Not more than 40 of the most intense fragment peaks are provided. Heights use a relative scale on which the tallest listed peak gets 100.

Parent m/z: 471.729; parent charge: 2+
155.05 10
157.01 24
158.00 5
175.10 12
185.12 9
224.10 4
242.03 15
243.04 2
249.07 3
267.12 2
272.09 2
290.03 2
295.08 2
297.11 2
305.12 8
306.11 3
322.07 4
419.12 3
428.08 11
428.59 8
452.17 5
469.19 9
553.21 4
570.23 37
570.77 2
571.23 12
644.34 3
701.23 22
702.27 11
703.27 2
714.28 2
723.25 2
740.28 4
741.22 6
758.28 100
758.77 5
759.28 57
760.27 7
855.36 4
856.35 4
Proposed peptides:
  SPGMTFFR (confidence 99%)
Formula: C43H63N11O11S; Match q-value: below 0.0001; Protein: Cytochrome c oxidase subunit 1 (Tery_0277, Q119R5); Organism: Trichodesmium erythraeum; Observed mass: 941.443 Da; Order not fixed by the main ion series: none
Explained peaks:
  157.01 a2 or y1-H2O
  175.10 y1
  185.12 b2
  224.10 b3-H2O
  242.03 b3
  305.12 y2-NH3
  322.07 y2
  428.08 y7^2
  452.17 y3-NH3
  469.19 y3
  553.21 y4-NH3
  570.23 y4
  701.23 y5
  702.27 y5 isotope
  741.22 y6-NH3
  758.28 y6
  855.36 y7

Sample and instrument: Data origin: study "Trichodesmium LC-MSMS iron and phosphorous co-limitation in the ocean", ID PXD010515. Sample source (organism): Trichodesmium erythraeum IMS101. Conditions of this sample: strain: IMS101. enzyme=trypsin. The measurements were made on Orbitrap Fusion. Low-resolution MS/MS; allow 0.5 m/z on fragment masses.